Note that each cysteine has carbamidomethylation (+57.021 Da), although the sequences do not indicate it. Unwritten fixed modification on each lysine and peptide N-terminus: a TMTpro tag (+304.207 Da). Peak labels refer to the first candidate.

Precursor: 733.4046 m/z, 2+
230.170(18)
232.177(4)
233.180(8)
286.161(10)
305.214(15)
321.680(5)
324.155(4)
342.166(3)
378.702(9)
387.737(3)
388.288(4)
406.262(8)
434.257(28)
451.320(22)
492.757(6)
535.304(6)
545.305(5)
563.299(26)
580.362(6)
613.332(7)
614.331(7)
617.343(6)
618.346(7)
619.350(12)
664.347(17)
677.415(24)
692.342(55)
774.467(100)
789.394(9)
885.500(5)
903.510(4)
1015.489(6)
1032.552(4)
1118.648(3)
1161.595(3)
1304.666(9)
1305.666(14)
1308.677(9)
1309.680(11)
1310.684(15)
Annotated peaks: 774.467 = y4, 692.342 = b3, 434.257 = b1, 563.299 = b2, 677.415 = y3, 451.320 = y1, 664.347 = a3, 305.214 = cleaved tag, 789.394 = b4, 406.262 = a1, 535.304 = a2, 1015.489 = b6, 580.362 = y2, 885.500 = y5-H2O, 903.510 = y5, 324.155 = internal EPP, 1032.552 = y6, 387.737 = y4++
Putative peptide: EEEPPEK, very high
Modifications: only the fixed ones | Chemical formula: C52[13C]14H106N10[15N]4O22 | Monoisotopic mass: 1464.7957 Da | Mass error: -0.7 ppm | Explained intensity: 66% | Backbone bonds with an ion: 6 of 6 | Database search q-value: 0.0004 | Protein match: SAP domain-containing ribonucleoprotein (Sarnp, Q498U4) | Order taken from the database: none

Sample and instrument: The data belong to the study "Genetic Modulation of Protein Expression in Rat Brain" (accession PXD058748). Species of origin: Rattus norvegicus. Brain proteomes of two parental rat strains and 29 HXB/BXH recombinant inbred strains were profiled by TMT-based proteomics to map genetic regulation of protein expression. Runs are fractions of pooled TMT-labelled samples, so individual strains are mixed within each run. Sample conditions: material: whole brain. Cleavage enzyme: trypsin. MS/MS on Orbitrap Fusion, fragmentation by HCD.